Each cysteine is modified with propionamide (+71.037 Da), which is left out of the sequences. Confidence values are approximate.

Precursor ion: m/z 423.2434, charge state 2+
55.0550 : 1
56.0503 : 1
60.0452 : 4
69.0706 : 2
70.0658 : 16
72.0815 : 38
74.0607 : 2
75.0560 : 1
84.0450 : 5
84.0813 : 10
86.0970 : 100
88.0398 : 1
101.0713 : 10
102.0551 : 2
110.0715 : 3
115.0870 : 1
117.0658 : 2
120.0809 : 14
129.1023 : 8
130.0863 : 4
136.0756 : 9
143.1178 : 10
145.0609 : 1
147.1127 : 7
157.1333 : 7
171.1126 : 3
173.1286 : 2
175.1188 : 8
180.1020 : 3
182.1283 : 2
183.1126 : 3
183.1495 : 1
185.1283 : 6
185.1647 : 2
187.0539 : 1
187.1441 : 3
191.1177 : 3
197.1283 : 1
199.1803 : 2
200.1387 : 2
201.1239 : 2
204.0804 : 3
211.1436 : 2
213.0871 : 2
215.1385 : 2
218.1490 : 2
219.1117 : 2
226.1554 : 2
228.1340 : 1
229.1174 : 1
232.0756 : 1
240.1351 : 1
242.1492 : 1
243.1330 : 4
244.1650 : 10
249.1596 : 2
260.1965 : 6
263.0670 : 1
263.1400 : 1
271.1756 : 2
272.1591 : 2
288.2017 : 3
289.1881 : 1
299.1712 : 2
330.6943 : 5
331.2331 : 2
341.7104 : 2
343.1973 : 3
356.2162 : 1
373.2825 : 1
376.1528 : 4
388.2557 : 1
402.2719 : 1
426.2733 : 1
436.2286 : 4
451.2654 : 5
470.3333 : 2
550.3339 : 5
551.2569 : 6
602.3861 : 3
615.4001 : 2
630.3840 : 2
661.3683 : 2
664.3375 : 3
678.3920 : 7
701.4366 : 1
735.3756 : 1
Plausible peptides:
1. YPDPLIK, probability 60%
2. other, probability 40%
Assignments: 147.1127 y1 | 260.1965 y2 | 373.2825 y3 | 470.3333 y4 | 341.7104 y6^2 | 376.1528 b3 | 129.1023 y1-18 | 130.0863 y1-17 | 70.0658 P immonium | 84.0813 K-17 immonium | 86.0970 L/I immonium | 88.0398 D immonium | 136.0756 Y immonium

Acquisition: Sample source (organism): Homo sapiens. Digestion: trypsin. Tandem mass spectra were obtained on Q Exactive HF by means of HCD fragmentation.